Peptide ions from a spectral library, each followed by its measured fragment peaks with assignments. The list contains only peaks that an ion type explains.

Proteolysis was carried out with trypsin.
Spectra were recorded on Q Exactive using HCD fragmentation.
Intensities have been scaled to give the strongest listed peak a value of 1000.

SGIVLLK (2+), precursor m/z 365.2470
[
60.045=459 [a(1)]
72.082=51 [immonium V]
84.082=41 [immonium K-NH3]
86.097=1000 [immonium L/I]
117.066=216 [a(2)]
129.102=96 [y(1)-H2O]
130.086=86 [y(1)-NH3]
143.118=57 [internal-GI-CO]
145.061=224 [b(2)]
147.113=221 [y(1)]
171.113=34 [internal-GI]
185.165=91 [internal-IV-CO]
213.160=151 [internal-IV]
230.150=22 [a(3)]
242.186=45 [y(2)-H2O]
258.145=121 [b(3)]
260.197=227 [y(2)]
270.181=43 [internal-GIV]
293.220=30 [y(5)++]
326.242=75 [internal-IVL]
357.213=31 [b(4)]
373.281=196 [y(3)]
383.266=53 [internal-GIVL]
472.349=409 [y(4)]
585.433=135 [y(5)]
642.456=156 [y(6)]
]
Confidence: 99%